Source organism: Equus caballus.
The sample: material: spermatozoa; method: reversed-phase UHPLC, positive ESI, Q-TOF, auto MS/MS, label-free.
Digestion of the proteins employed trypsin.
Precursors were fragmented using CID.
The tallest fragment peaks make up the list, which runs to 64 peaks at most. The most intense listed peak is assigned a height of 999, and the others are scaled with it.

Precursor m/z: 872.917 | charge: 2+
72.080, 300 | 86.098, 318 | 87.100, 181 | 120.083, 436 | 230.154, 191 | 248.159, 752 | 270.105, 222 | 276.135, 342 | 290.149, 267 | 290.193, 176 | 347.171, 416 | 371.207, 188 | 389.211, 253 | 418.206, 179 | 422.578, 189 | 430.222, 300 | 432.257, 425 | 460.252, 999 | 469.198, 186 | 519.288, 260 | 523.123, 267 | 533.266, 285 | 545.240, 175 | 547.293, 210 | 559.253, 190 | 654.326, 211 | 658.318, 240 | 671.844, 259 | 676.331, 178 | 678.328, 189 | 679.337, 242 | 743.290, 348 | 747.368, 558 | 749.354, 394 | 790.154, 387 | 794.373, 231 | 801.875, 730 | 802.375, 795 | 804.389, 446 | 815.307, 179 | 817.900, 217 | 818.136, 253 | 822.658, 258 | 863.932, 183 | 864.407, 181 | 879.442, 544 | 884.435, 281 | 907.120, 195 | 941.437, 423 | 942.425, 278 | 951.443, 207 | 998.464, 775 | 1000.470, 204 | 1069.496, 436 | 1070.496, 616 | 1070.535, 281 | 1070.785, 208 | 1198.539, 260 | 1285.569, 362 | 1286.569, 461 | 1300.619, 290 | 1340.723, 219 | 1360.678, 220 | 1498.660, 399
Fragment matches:
y2	248.159
y6	679.337
y7	794.373
y8	941.437
y9	998.464
y10	1069.496
y11	1198.539
y12	1285.569
y15^2	801.875
b3	290.149
b4	347.171
b5	460.252
b6	547.293
b7	676.331
b8	747.368
b9	804.389
b10	951.443
y2-18	230.154
b7-18	658.318
a5	432.257
a6	519.288
precursor-17^2	864.407
internal AFG	276.135
Imm-V	72.080
Imm-L/I	86.098
Imm-F	120.083
y15^2 iso1	802.375
y12 iso1	1286.569
Ranking: {"AAFGLSEAGFDTAC[+57.0215]VTK": "99%"}
Modifications: carbamidomethylation on C14
Chemical formula: C76H117N19O26S
Intensity explained: 55%
Bonds covered: 11 of 16
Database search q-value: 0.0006
Source protein: Succinate dehydrogenase [ubiquinone] flavoprotein subunit, mitochondrial (SDHA, A0A3Q2LMT8)
Organism: Equus caballus